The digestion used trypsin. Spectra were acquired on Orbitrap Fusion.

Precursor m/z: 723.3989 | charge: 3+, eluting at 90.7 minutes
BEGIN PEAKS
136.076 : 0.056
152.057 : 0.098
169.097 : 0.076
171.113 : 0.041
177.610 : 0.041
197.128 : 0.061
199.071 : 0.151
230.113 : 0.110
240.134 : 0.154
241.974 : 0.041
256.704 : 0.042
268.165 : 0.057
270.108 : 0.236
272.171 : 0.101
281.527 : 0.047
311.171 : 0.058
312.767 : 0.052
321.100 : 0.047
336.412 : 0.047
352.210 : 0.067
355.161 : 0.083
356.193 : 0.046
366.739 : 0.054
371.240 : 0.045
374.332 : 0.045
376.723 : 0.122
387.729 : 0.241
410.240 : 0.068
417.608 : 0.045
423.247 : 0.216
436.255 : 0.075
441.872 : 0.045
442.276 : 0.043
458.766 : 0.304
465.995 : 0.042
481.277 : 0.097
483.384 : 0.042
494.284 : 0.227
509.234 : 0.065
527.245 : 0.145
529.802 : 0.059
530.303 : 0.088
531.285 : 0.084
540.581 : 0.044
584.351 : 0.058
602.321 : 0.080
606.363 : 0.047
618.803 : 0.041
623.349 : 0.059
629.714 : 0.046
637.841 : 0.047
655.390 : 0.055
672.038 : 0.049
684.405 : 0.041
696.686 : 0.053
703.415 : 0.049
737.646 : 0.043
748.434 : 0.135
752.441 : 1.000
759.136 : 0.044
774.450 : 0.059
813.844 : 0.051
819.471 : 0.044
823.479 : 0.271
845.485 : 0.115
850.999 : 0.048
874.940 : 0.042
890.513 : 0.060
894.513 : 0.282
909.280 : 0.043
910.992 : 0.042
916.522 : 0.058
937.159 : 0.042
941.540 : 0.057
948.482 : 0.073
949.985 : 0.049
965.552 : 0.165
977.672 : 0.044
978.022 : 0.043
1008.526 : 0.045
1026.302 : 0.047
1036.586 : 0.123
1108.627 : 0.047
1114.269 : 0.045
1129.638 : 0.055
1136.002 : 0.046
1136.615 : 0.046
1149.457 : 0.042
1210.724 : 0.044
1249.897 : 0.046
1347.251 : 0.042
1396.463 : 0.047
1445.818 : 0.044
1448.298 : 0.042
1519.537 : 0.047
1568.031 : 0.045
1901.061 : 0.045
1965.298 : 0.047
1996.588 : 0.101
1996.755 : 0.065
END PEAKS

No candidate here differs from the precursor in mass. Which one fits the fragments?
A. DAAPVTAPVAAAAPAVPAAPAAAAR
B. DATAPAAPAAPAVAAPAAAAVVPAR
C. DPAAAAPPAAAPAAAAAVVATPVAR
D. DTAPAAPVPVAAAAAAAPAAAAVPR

The answer is D. Matching the b and y ions to the spectrum gives 4 for A, 2 for B, 4 for C and 13 for D.

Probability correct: 99%
What each peak is: {"y3-NH3++": 177.610, "b2-H2O+": 199.071, "internal APA": 240.134, "internal APV": 268.165, "b3-H2O+": 270.108, "y2+": 272.171, "internal APAA": 311.171, "y3+": 371.240, "y8++": 376.723, "internal PVAAA": 410.240, "internal PAAPV": 436.255, "y4+": 442.276, "internal PVAAAA": 481.277, "b6-H2O+": 509.234, "b6+": 527.245, "y6+": 584.351, "y7+": 655.390, "y8+": 752.441, "y9+": 823.479, "y10+": 894.513, "y11+": 965.552, "y12+": 1036.586, "y17+": 1445.818}